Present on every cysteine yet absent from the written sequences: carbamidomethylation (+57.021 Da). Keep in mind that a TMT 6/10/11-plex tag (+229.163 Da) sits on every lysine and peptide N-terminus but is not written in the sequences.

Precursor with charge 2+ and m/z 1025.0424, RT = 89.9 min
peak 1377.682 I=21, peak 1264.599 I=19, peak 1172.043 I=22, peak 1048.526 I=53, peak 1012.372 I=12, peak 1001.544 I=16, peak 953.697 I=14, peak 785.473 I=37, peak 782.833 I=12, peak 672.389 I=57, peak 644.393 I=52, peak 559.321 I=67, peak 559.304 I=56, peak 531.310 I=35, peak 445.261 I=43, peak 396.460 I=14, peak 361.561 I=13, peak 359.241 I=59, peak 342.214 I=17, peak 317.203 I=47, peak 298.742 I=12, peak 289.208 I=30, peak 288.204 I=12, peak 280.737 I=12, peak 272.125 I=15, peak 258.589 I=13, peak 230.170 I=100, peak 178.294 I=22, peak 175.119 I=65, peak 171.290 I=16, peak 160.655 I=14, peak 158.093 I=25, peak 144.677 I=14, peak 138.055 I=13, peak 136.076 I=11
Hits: {"SQNIITDSSSLN(deam)AEAIR": "very high"}
Modifications: deamidation on N12
Explained intensity: 79%
Cleavages seen: 10 of 16
Taxon: Mus musculus
Observed mass: 2048.070 Da
Marked peaks: 158.093 y1-NH3, 175.119 y1, 230.170 cleaved tag, 272.125 int(AEA), 288.204 y2, 289.208 a1, 317.203 b1, 342.214 y3-NH3, 359.241 y3, 445.261 b2, 531.310 a3, 559.304 b3, 559.321 y5, 644.393 a4, 672.389 b4, 785.473 b5, 1001.544 b7, 1048.526 y10, 1264.599 y12, 1377.682 y13

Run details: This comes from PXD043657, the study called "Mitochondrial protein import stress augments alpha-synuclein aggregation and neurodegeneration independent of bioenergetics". The sample is from Mus musculus. Recorded for this sample: material: spinal cord, Triton X-100 insoluble fraction; extract: 0.5% Triton X-100 insoluble fraction. Cleaved with trypsin. Acquisition instrument: Orbitrap Fusion Lumos.